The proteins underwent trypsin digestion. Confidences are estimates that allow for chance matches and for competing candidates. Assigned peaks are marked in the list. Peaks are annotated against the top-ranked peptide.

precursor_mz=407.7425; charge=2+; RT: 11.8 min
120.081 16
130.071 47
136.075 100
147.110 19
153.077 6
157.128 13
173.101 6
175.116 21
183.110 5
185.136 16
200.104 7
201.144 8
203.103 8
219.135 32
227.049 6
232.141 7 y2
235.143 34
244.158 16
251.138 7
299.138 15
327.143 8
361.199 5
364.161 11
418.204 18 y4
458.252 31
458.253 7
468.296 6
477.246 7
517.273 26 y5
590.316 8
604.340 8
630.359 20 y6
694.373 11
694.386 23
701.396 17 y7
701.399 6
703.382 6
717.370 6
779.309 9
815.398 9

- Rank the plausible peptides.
  LAIVGEGR
Probability correct: 99%